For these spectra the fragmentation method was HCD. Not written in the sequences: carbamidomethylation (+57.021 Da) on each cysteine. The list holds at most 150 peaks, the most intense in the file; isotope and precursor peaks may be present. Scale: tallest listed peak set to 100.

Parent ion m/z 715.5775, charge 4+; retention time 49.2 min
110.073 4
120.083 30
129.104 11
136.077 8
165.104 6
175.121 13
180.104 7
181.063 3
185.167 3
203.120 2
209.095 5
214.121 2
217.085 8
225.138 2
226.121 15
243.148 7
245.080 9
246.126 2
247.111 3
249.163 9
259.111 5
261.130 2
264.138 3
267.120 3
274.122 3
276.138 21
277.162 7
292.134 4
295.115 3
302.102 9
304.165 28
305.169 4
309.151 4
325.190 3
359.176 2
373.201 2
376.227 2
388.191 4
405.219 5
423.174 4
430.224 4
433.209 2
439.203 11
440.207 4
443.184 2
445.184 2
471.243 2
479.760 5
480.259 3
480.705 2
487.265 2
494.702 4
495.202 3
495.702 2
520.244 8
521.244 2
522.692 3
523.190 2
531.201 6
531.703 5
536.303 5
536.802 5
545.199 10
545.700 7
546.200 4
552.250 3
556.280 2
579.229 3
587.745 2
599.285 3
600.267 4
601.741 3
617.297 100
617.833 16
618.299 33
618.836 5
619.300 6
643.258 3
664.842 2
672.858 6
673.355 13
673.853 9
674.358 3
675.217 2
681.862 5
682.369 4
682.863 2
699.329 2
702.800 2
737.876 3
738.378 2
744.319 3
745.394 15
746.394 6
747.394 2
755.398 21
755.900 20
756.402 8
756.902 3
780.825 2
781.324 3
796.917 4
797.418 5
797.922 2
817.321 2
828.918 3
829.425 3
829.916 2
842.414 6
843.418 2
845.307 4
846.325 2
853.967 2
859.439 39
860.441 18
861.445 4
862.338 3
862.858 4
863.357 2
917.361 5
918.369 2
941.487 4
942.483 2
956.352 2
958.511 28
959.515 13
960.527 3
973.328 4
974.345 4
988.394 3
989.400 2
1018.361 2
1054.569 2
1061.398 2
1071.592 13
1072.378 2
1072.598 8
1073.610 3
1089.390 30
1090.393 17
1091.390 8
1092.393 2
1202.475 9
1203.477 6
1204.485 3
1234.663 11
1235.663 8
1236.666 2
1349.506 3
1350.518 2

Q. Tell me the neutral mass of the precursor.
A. 2858.281 Da. Working: subtract the proton mass 1.00728 from the m/z, then multiply by 4.

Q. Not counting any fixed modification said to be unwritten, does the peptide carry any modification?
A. Yes. The peptide carries the following: oxidation on M11.

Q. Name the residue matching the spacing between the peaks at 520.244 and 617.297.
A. Peak-to-peak difference 97.053; matches proline (P), residue mass 97.053.

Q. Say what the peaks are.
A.
110.073 → immonium H
120.083 → immonium F
136.077 → immonium Y
175.121 → y_1
214.121 → internal-VN
217.085 → internal-SE
243.148 → internal-NK
261.130 → internal-LM[+15.9949]
264.138 → internal-QY-28
267.120 → internal-M[+15.9949]F-28
276.138 → internal-FQ
292.134 → internal-QY
295.115 → internal-M[+15.9949]F
304.165 → y_2
305.169 → y_2 M+1
309.151 → y_5^2+
373.201 → y_6^2+
376.227 → internal-YLV
405.219 → internal-QYL
423.174 → internal-M[+15.9949]FQ
430.224 → y_7^2+
433.209 → y_3
439.203 → internal-FQY
440.207 → internal-FQY M+1
443.184 → internal-PSEE
471.243 → y_8-17^2+
479.760 → y_8^2+
480.259 → y_8^2+ M+1
520.244 → y_4
521.244 → y_4 M+1
536.303 → y_9^2+
536.802 → y_9^2+ M+1
599.285 → y_5-18
600.267 → y_5-17
617.297 → y_5
617.833 → y_10^2+
618.299 → y_5 M+1
619.300 → y_5 M+2
672.858 → y_11-18^2+
673.355 → y_11-17^2+
673.853 → y_11-17^2+ M+1
674.358 → y_11-17^2+ M+2
681.862 → y_11^2+
682.369 → y_11^2+ M+1
745.394 → y_6
746.394 → y_6 M+1
747.394 → y_6 M+2
755.398 → y_12^2+
755.900 → y_12^2+ M+1
756.402 → y_12^2+ M+2
756.902 → y_12^2+ M+3
796.917 → y_13-64^2+
797.418 → y_13-64^2+ M+1
797.922 → y_13-64^2+ M+2
828.918 → y_13^2+
829.425 → y_13^2+ M+1
842.414 → y_7-17
843.418 → y_7-17 M+1
859.439 → y_7
860.441 → y_7 M+1
861.445 → y_7 M+2
941.487 → y_8-17
942.483 → y_8-17 M+1
958.511 → y_8
959.515 → y_8 M+1
960.527 → y_8 M+2
1054.569 → y_9-17
1071.592 → y_9
1072.598 → y_9 M+1
1073.610 → y_9 M+2
1234.663 → y_10
1235.663 → y_10 M+1
1236.666 → y_10 M+2

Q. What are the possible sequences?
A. EGLHCDFACLM[+15.9949]FQYLVNKPSEER (confident)

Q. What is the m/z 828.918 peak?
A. m/z 828.918 is assigned as y_13^2+, that is, the last 13 residues (MFQYLVNKPSEER), charge 2+.

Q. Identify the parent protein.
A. Ribonucleoside-diphosphate reductase subunit M2 B (RRM2B, Q7LG56), residues 228 to 250.

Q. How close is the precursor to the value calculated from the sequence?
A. The calculated value is m/z 715.5779, and the resulting error is -0.6 ppm.

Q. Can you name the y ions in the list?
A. y1, y2, y3, y4, y5, y6, y7, y8, y9, y10, y11, y12 and y13.